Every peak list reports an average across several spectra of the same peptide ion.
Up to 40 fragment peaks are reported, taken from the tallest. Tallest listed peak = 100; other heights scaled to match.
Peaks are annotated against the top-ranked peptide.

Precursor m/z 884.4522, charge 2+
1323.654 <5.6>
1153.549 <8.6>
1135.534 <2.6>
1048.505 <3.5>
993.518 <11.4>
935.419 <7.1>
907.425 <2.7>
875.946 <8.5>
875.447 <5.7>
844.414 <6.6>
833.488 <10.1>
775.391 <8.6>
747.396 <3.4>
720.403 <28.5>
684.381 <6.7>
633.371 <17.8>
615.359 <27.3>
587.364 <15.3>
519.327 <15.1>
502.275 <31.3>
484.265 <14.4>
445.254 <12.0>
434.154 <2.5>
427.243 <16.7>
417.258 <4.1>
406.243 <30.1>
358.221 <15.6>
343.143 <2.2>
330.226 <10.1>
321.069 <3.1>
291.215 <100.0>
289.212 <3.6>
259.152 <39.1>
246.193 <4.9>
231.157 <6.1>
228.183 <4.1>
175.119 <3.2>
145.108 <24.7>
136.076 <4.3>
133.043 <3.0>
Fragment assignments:
- y1, 291.215
- y2, 406.243
- y3, 519.327
- y4, 633.371
- y5, 720.403
- y6, 833.488
- y7, 993.518
- y8, 1153.549
- y10, 1323.654
- b1, 259.152
- b2, 358.221
- b3, 445.254
- b4, 502.275
- b5, 615.359
- b6, 775.391
- b7, 935.419
- b8, 1048.505
- b9, 1135.534
- b3-H2O, 427.243
- b4-H2O, 484.265
- a1, 231.157
- a2, 330.226
- a5, 587.364
- a6, 747.396
- a7, 907.425
- precursor-H2O(2+), 875.447
- precursor-NH3(2+), 875.946
- int. C[Carbamidomethyl]C[Carbamidomethyl], 321.069
- int. LC[Carbamidomethyl]C[Carbamidomethyl], 434.154
- Imm-C(cam), 133.043
- tag ion, 145.108
Proposed peptide: [iTRAQ4plex]-NVSGLC[Carbamidomethyl]C[Carbamidomethyl]LSNIDK[iTRAQ4plex]
Estimated probability: 0.99
Chemical formula: C67[13C]6H126N20[15N]2O24S2
Calculated mass: 1766.8899 Da
Matched intensity: 93%
Cleavages seen: 12 of 12

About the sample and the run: The sample analysed here came from Plasmodium falciparum. Fragmentation technique: HCD.